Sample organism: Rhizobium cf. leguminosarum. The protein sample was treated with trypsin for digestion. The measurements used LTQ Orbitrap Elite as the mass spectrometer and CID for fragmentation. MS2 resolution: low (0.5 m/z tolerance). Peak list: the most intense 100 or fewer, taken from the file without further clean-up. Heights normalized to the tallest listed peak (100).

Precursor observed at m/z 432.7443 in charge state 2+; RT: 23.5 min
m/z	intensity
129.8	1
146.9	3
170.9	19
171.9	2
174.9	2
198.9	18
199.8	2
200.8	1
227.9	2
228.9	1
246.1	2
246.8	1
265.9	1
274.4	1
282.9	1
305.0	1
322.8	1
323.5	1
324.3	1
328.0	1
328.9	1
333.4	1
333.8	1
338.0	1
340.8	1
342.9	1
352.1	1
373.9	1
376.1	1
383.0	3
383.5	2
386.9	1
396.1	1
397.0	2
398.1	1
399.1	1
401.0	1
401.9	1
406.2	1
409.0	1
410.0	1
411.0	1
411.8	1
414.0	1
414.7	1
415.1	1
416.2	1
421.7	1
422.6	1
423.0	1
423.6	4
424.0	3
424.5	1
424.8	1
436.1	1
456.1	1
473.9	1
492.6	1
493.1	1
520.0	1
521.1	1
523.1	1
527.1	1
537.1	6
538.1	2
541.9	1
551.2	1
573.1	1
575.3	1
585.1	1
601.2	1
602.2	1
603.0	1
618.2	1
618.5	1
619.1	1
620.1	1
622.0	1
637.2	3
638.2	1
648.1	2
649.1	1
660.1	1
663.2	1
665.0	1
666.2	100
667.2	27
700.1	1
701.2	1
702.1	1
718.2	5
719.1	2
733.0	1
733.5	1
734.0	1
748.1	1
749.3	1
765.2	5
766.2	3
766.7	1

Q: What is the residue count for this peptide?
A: The peptide has 7 residues.

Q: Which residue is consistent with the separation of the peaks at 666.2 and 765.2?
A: The difference is 99.0, which corresponds to valine (V), residue mass 99.1.

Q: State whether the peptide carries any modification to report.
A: No modifications to list.

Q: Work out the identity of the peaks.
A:
| m/z | ion |
|---|---|
| 146.9 | y1 +K |
| 537.1 | y4 +QYV |
| 666.2 | y5 +E |
| 765.2 | y6 +V |
| 383.0 | y6++ |
| 198.9 | b2 +VV |
| 718.2 | b6 |
| 170.9 | a2 |
| 423.6 | prec-H2O++ |
| 538.1 | y4 isotope |
| 667.2 | y5 isotope |
| 719.1 | b6 isotope |
| 766.2 | y6 isotope |

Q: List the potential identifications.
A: VVEQYVK
Certainty: 99%